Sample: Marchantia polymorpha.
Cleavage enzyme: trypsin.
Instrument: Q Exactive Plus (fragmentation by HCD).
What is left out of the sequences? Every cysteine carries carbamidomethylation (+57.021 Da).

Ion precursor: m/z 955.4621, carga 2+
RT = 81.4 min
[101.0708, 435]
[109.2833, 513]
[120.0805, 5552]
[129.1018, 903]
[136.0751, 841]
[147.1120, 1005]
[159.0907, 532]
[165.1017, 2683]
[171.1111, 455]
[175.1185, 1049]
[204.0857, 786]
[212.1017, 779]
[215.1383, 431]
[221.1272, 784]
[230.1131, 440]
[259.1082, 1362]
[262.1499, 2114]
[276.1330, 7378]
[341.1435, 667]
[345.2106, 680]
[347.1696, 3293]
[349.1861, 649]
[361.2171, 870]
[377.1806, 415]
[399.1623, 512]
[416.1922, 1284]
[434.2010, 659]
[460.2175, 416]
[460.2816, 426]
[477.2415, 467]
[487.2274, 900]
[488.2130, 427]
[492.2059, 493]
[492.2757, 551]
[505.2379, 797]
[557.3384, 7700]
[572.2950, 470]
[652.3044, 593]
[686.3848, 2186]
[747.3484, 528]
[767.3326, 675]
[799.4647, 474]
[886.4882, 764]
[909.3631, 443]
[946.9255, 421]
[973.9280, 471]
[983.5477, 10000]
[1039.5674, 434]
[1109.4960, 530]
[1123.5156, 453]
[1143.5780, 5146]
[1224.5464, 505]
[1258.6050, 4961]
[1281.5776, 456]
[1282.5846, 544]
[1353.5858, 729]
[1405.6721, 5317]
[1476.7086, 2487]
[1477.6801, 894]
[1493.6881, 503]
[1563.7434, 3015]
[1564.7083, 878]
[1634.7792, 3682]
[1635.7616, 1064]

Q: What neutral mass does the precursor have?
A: Applying (m/z − 1.00728) × 2 yields 1908.910 Da.

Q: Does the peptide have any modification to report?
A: No reportable modification.

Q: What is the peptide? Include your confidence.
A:
* FQASAFDCPSLEPVVSR (confidence 99%)

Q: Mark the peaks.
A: 101.0708 (Imm-Q) | 120.0805 (Imm-F) | 175.1185 (y(1)) | 212.1017 (internal-ASA-18) | 230.1131 (internal-ASA) | 259.1082 (b(2)-17) | 262.1499 (y(2)) | 276.1330 (b(2)) | 347.1696 (b(3)) | 361.2171 (y(3)) | 377.1806 (internal-ASAF) | 416.1922 (b(4)-18) | 434.2010 (b(4)) | 460.2816 (y(4)) | 477.2415 (a(5)) | 487.2274 (b(5)-18) | 488.2130 (b(5)-17) | 492.2757 (y(9)^2) | 505.2379 (b(5)) | 557.3384 (y(5)) | 572.2950 (y(10)^2) | 652.3044 (b(6)) | 686.3848 (y(6)) | 767.3326 (b(7)) | 799.4647 (y(7)) | 886.4882 (y(8)) | 983.5477 (y(9)) | 1143.5780 (y(10)) | 1258.6050 (y(11)) | 1405.6721 (y(12)) | 1476.7086 (y(13)) | 1563.7434 (y(14)) | 1634.7792 (y(15))

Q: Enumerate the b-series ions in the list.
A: b2, b3, b4, b5, b6 and b7.

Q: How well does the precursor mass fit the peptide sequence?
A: By calculation the m/z is 955.4593, which means an error of +3.0 ppm.

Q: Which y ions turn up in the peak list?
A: y1, y2, y3, y4, y5, y6, y7, y8, y9, y10, y11, y12, y13, y14 and y15.

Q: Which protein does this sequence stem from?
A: Uncharacterized protein (AXG93_2528s1980, A0A176WNV0), residues 155 to 171.